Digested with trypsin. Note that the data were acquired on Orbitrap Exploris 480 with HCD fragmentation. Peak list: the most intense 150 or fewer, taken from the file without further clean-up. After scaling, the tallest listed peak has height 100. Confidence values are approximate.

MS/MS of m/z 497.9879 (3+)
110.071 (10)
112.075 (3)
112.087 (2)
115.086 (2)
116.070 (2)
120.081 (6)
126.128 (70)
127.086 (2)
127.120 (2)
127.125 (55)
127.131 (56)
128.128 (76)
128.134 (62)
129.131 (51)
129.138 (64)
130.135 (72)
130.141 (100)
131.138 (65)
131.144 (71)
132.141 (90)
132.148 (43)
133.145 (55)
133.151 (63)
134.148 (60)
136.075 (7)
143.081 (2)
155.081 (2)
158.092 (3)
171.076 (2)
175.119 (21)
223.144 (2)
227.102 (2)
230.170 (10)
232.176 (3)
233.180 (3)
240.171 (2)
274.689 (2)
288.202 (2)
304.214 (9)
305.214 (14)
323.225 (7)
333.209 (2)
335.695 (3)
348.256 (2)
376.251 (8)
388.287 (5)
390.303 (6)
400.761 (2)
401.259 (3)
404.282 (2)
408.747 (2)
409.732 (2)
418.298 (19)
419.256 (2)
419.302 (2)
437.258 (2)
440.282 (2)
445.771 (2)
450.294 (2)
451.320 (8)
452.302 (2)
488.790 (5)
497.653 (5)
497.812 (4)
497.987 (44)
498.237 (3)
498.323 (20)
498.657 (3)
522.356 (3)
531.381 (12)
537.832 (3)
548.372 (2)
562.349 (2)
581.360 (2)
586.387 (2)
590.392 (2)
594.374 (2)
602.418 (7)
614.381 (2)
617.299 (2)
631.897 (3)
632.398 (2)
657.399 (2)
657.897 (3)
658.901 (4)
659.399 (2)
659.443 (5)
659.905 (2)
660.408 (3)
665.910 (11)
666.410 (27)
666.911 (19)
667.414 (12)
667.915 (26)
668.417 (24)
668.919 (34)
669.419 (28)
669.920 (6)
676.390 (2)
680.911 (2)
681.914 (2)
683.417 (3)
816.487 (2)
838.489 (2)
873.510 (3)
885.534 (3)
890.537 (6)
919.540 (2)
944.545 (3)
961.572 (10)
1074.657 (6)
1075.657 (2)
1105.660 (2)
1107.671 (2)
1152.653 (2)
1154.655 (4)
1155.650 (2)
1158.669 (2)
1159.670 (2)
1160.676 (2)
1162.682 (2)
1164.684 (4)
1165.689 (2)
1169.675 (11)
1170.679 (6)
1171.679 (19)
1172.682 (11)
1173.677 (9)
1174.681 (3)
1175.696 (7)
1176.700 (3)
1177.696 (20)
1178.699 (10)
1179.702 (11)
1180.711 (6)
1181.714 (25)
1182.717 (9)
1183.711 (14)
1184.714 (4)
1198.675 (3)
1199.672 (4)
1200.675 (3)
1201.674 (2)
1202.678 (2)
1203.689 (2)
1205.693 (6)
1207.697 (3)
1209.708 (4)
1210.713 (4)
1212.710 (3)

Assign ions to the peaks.
175.119 y1+, 304.214 y2++, 890.537 y5+, 445.771 y5++, 961.572 y6+, 1074.657 y7+, 537.832 y7++, 418.298 b1+, 531.381 b2+, 602.418 b3+, 659.443 b4+, 885.534 b6+, 158.092 y1-NH3+, 590.392 y2-NH3+, 816.487 y4-NH3+, 408.747 y4-NH3++, 873.510 y5-NH3+, 437.258 y5-NH3++, 944.545 y6-NH3+, 390.303 a1+, 497.987 precursor+++, 659.399 internal PEK(+304.21), 112.087 imm(R-NH3), 305.214 cleaved tag, 126.128 reporter, 127.120 reporter, 127.125 reporter, 127.131 reporter, 128.128 reporter, 128.134 reporter, 129.131 reporter, 129.138 reporter, 130.135 reporter, 130.141 reporter, 131.138 reporter, 131.144 reporter, 132.141 reporter, 132.148 reporter, 133.145 reporter, 133.151 reporter, 134.148 reporter, 419.302 b1+ 13C, 498.323 precursor+++ 13C, 498.657 precursor+++ 13C2, 1075.657 y7+ 13C

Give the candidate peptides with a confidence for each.
* (+304.21)-LIAGPEK(+304.21)R (99%)